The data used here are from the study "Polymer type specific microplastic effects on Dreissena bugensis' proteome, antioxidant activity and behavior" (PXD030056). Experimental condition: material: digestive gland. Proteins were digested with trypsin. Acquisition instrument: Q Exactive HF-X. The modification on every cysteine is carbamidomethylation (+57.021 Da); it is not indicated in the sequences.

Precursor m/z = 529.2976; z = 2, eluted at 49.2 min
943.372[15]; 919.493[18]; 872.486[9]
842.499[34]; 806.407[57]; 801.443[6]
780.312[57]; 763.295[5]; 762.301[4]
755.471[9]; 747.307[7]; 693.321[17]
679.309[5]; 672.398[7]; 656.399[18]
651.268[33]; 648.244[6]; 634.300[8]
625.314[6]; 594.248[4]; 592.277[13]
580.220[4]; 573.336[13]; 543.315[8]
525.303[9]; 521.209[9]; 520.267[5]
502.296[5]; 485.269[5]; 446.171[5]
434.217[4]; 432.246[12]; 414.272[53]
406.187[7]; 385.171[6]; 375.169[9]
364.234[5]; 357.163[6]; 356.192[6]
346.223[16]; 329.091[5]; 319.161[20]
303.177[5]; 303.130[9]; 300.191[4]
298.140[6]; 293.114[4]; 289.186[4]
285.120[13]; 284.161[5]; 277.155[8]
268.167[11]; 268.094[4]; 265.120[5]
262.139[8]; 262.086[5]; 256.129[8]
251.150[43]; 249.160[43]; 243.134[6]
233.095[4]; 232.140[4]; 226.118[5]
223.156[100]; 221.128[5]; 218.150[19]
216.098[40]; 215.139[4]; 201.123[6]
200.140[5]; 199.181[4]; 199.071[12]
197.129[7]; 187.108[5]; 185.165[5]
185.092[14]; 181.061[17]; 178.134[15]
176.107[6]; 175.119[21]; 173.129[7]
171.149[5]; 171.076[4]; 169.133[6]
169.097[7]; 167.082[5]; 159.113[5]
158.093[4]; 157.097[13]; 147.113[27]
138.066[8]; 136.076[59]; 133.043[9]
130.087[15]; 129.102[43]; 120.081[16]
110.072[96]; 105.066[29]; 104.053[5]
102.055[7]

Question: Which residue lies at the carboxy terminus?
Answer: That is lysine (K).

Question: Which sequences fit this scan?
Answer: SQSVIEPVAK - 0.99

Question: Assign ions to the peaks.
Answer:
ion	m/z
immonium E	102.055
y1-H2O	129.102
y1-NH3	130.087
y1	147.113
b2-NH3	199.071
y2-H2O	200.140
y2-NH3	201.123
b2	216.098
y2	218.150
int(PVA)	268.167
b3-H2O	285.120
y3-NH3	300.191
b3	303.130
b4-NH3	385.171
y4	414.272
y5-H2O	525.303
y5	543.315
y6	656.399
y7	755.471
y8	842.499
Probable second peptide in the scan: HILTCLGDK (2+), giving b2 251.150, y2 262.139, y3 319.161, b3 364.234, y4 432.246, y5 592.277, b5 625.314, y6 693.321, y7 806.407, y8 919.493